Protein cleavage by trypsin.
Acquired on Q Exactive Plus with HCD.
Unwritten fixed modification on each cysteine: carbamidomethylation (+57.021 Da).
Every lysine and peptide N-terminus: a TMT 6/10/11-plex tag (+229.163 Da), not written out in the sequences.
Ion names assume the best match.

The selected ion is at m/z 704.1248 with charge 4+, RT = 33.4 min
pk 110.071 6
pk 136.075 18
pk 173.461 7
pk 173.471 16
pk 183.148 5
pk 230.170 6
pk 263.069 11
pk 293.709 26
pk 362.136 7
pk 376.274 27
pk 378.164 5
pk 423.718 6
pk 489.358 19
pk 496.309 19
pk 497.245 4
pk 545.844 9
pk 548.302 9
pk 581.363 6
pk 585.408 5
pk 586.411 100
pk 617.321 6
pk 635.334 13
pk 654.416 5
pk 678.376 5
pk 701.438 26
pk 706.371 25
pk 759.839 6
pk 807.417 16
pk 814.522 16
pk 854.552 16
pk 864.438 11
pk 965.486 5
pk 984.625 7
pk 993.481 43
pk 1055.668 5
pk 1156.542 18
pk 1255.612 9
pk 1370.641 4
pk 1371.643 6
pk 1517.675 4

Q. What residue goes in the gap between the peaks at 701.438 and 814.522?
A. The interval measures 113.084 and matches leucine or isoleucine (L/I), residue mass 113.084.

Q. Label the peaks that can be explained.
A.
ion	m/z
imm Y	136.075
whole tag	230.170
int. DM(+15.99)	263.069
y3++	293.709
int. VDM(+15.99)	362.136
y1+	376.274
int. YVD	378.164
y2+	489.358
b3+	548.302
y3+	586.411
b4-H2O+	617.321
b4+	635.334
a5+	678.376
y4+	701.438
b5+	706.371
b6+	807.417
y5+	814.522
b7+	864.438
a8+	965.486
y7+	984.625
b8+	993.481
y8+	1055.668
b9+	1156.542
b10+	1255.612
b11+	1370.641
b11+ isotope	1371.643
b12+	1517.675

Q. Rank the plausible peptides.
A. GFNSATGEYVDM(+15.99)IQAGILDPLK 99%

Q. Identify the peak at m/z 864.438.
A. The peak at m/z 864.438 is the ion b7+, which here means the first 7 residues (GFNSATG), charge 1+.